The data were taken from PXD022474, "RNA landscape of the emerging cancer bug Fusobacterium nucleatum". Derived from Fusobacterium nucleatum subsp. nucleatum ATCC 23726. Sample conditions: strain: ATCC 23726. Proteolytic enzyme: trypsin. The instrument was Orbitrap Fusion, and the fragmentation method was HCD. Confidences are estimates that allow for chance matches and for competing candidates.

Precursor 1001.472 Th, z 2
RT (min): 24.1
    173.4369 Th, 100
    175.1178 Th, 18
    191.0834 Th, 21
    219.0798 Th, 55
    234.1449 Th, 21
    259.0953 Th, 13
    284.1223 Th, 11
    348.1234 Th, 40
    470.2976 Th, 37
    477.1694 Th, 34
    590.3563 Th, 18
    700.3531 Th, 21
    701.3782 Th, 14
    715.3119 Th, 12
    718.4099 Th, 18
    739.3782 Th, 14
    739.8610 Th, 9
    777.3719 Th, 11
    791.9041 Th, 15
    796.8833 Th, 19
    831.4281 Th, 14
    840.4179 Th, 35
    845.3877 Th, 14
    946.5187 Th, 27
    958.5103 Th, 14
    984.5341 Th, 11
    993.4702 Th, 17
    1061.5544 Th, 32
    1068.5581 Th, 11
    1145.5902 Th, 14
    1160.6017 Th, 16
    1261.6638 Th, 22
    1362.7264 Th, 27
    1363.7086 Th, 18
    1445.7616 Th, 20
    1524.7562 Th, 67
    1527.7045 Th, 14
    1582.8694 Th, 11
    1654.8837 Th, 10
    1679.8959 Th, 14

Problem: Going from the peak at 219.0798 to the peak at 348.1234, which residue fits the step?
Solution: The peaks are 129.0436 apart, matching glutamate (E) with residue mass 129.0426.

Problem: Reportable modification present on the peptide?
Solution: Yes. To report: oxidation on M1.

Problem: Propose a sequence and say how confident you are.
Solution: M[Oxidation]AEEYTTVDLDQKDISK (very high, 99%)

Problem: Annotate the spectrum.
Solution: b2+ (219.0798), b3+ (348.1234), b4+ (477.1694), y9+ (1061.5544), y8+ (946.5187), y12+ (1362.7264), y11+ (1261.6638), y2+ (234.1449), a2+ (191.0834), y6+ (718.4099), y5+ (590.3563), y10+ (1160.6017), y6-NH3+ (701.3782), b3-CH4SO+ (284.1223)

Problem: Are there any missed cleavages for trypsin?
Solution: Yes: after K13 (1 in all).